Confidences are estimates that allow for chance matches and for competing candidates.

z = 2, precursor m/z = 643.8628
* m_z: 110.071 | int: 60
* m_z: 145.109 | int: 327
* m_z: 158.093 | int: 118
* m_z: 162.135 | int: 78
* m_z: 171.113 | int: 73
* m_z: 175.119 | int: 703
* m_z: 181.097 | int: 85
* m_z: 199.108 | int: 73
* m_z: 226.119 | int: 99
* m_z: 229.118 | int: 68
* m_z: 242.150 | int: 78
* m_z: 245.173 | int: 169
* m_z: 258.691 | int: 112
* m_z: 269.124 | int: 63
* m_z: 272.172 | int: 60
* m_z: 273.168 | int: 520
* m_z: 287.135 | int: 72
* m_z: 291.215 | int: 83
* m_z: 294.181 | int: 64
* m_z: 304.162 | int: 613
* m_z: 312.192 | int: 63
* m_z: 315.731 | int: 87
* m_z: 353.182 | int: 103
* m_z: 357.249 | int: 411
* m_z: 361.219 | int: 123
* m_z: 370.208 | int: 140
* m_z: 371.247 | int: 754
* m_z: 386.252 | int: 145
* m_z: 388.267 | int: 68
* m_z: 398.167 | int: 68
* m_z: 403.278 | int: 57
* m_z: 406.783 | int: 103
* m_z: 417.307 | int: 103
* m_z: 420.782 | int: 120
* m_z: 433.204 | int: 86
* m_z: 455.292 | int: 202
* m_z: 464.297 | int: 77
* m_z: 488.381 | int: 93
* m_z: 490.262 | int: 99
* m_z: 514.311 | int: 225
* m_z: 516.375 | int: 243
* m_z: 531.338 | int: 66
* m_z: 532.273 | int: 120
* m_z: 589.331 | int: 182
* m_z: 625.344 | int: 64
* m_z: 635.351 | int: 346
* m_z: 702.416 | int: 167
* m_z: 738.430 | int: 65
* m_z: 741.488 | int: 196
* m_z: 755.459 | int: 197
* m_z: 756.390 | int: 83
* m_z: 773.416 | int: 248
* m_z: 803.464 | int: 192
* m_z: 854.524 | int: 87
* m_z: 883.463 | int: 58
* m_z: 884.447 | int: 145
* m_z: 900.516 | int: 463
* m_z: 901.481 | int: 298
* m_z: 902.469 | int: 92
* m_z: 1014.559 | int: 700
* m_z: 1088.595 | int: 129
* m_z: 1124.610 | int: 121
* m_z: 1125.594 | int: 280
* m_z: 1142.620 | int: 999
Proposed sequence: (+144.10)-QLQQLVEER (firm)
Modifications: an iTRAQ 4-plex tag on the N-terminus
Bond coverage: 7 of 8
Residues whose order the peaks leave open: Q4-L5
Annotation:
145.109,tag ion
158.093,y1-NH3
175.119,y1
229.118,int VE
242.150,int LQ
245.173,a1
273.168,b1
287.135,y2-NH3
304.162,y2
370.208,int LQQ
386.252,b2
433.204,y3
514.311,b3
532.273,y4
625.344,b4-NH3
635.351,precursor-NH3^2+
738.430,b5-NH3
755.459,b5
756.390,y6-NH3
773.416,y6
854.524,b6
883.463,y7-H2O
884.447,y7-NH3
901.481,y7
1014.559,y8

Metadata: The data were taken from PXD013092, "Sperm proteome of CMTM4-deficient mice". The sample was sourced from Mus musculus. Sample details: material: sperm; itraq mix: Cmtm4 knockout and wild type. Cleaved with trypsin. What were the spectra measured on? Q Exactive.